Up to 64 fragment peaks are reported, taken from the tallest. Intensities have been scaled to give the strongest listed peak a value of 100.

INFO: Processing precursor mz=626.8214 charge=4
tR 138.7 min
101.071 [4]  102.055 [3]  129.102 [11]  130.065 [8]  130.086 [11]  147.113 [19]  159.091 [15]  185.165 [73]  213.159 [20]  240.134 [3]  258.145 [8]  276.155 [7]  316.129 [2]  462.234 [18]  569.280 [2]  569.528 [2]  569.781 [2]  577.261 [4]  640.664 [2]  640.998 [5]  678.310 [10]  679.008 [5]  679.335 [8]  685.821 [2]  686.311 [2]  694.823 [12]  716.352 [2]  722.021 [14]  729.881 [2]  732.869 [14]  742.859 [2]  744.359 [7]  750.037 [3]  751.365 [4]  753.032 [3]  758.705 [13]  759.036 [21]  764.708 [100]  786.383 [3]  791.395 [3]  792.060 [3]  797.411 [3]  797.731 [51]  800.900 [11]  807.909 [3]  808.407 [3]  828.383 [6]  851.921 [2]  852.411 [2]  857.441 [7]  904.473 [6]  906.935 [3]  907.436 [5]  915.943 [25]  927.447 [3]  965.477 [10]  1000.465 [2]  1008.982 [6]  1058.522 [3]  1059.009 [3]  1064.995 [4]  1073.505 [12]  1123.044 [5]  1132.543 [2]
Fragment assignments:
mz,ion
147.113,y1+ +K
276.155,y2+ +E
462.234,y3+ +W
577.261,y4+ +D
678.310,y5+ +T
791.395,y6+ +L
904.473,y7+ +L
732.869,y12++
640.664,y16+++
679.008,y17+++ +D
722.021,y18+++ +E
764.708,y19+++ +Q
797.731,y20+++ +V
213.159,b2+ +IV
800.900,b14++
857.441,b15++ +L
129.102,y1-H2O+
130.086,y1-NH3+
258.145,y2-H2O+
185.165,a2+
316.129,int. WE
101.071,imm Q
102.055,imm E
159.091,imm W
640.998,y16+++ iso1
Likeliest peptide: IVQEDRAVESRTTDLLTDWEK
Est. probability: 0.99
Mods: none | Taxon: Homo sapiens | Neutral mass: 2503.256 Da | Stretches of unproven order: R6-E9, S10-D14

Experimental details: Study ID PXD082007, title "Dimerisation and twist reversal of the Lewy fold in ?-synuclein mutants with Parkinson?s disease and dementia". Origin (species): Homo sapiens. The proteins underwent trypsin digestion. Fragmentation method: HCD.